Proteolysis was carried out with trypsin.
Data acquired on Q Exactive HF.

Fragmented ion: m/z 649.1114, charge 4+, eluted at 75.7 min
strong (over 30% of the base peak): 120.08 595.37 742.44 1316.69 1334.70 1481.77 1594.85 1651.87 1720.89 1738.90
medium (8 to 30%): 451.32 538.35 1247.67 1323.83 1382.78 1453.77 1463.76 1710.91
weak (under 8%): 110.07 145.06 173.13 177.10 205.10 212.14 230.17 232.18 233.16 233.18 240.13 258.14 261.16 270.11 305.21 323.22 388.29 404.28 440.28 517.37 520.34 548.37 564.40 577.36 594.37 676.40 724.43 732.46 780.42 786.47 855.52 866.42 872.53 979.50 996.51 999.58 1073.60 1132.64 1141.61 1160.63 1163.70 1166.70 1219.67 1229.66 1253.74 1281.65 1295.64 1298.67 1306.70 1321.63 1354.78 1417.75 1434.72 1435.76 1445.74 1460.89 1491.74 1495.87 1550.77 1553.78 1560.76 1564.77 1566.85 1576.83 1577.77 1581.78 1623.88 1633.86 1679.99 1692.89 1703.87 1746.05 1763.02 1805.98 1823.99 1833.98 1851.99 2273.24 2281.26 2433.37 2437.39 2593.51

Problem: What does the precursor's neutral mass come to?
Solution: M = (m/z − 1.00728) × 4 = 2592.416 Da.

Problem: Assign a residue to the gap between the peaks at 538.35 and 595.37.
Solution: The peaks are 57.02 apart, matching glycine (G) with residue mass 57.02.

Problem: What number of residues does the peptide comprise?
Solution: The peptide is 19 residues long.

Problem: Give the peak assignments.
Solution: 120.08 F immonium, 145.06 internal GS, 177.10 internal FG-CO, 205.10 internal FG, 233.16 internal FL-CO, 240.13 internal LGS-H2O, 258.14 internal LGS, 261.16 internal FL, 305.21 tag ion, 451.32 y1, 520.34 y2-H2O, 538.35 y2, 577.36 y3-H2O, 595.37 y3, 676.40 b3, 724.43 y4-H2O, 742.44 y4, 855.52 y5, 872.53 b5, 999.58 y7, 1073.60 b7, 1132.64 a8, 1160.63 b8, 1219.67 a9, 1229.66 b9-H2O, 1247.67 b9, 1306.70 a10, 1316.69 b10-H2O, 1334.70 b10, 1453.77 a11, 1463.76 b11-H2O, 1481.77 b11, 1566.85 a12, 1576.83 b12-H2O, 1594.85 b12, 1623.88 a13, 1633.86 b13-H2O, 1651.87 b13, 1710.91 a14, 1720.89 b14-H2O, 1738.90 b14, 1823.99 a15, 1833.98 b15-H2O, 1851.99 b15

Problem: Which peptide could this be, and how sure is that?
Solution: (+304.21)-SQRPVSNSSSFLGSLFGSK(+304.21) [confident, 99%]

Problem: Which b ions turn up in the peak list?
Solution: b3, b5, b7, b8, b9, b10, b11, b12, b13, b14 and b15.

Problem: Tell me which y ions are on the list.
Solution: y1, y2, y3, y4, y5 and y7.

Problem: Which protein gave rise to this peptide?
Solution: IQ motif and Sec7 domain ArfGEF 2 (Iqsec2, A0A8I6GKX8), residues 1194 to 1212.

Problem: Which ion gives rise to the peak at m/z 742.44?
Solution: m/z 742.44 represents y4, namely the last 4 residues (FGSK), charge 1+.